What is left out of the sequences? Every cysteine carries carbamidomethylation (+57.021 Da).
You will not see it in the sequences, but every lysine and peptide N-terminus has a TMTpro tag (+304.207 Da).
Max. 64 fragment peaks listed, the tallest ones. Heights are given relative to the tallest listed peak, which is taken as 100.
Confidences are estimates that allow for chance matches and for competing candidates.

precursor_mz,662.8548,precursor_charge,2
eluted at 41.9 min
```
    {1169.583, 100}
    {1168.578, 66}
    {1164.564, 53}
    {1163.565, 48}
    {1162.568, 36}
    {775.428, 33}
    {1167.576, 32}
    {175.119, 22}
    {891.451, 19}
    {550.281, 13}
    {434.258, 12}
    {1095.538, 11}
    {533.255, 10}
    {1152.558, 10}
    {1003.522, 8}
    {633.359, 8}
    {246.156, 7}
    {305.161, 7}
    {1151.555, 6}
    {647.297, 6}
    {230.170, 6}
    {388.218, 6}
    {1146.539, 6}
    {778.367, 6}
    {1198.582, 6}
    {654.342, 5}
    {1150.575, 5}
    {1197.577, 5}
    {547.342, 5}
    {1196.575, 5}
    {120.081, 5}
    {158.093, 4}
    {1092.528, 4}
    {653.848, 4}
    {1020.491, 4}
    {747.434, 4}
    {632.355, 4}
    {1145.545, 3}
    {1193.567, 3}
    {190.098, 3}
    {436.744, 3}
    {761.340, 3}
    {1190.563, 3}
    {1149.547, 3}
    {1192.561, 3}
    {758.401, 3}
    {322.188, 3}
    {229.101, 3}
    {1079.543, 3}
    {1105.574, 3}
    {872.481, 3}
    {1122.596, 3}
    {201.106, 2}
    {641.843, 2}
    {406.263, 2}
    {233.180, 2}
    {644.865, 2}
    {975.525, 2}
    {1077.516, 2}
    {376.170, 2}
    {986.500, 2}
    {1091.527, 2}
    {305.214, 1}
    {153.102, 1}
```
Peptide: EINNPMFR 99%
Mods: only the fixed ones; Formula: C52[13C]7H94N14[15N]2O16S; Source protein: U2 snRNP-associated SURP motif-containing protein (U2surp, Q6NV83); Location: 453-460; Order taken from the database: none
Peak labels:
* 120.081 = imm. F
* 158.093 = y1-NH3
* 175.119 = y1
* 305.161 = y2-NH3
* 305.214 = intact tag
* 322.188 = y2
* 376.170 = internal PMF
* 406.263 = a1
* 434.258 = b1
* 533.255 = y4-NH3
* 547.342 = b2
* 550.281 = y4
* 647.297 = y5-NH3
* 653.848 = precursor-H2O^2
* 654.342 = precursor-NH3^2
* 747.434 = a4
* 758.401 = b4-NH3
* 761.340 = y6-NH3
* 775.428 = b4
* 778.367 = y6
* 872.481 = b5
* 891.451 = y7
* 975.525 = a6
* 986.500 = b6-NH3
* 1003.522 = b6

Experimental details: Sample organism: Mus musculus. Conditions of this sample: extract: streptavidin-enriched biotinylated proteins; fraction: fraction 7. Digestion of the proteins employed trypsin. The spectra were recorded with HCD fragmentation.